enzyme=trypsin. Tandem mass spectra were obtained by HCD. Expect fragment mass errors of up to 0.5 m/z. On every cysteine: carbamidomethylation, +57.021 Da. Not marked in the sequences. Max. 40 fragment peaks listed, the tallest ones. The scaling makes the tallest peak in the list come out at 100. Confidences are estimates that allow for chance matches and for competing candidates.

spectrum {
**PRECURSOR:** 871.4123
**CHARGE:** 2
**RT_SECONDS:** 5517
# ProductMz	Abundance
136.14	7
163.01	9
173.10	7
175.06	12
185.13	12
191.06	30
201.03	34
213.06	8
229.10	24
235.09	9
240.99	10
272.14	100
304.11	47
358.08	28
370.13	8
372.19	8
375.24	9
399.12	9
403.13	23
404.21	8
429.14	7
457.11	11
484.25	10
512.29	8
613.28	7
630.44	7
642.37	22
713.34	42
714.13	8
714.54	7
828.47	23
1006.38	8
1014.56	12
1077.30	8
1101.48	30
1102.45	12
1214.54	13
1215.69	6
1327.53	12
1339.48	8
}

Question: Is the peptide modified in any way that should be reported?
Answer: Yes, carbamylation on the N-terminus.

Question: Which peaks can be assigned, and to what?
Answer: 175.06 -> y1, 272.14 -> y2, 630.44 -> y5, 1006.38 -> y8, 1077.30 -> y9, 1339.48 -> y11, 191.06 -> b1, 304.11 -> b2, 403.13 -> b3, 370.13 -> y3-NH3, 484.25 -> y4-NH3, 613.28 -> y5-NH3, 163.01 -> a1, 375.24 -> a3, 136.14 -> imm(Y), 404.21 -> b3 13C

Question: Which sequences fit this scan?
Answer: {"(carb)-FLVYVANFDENDPR": "very likely"}

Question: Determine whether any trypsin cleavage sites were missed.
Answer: None present.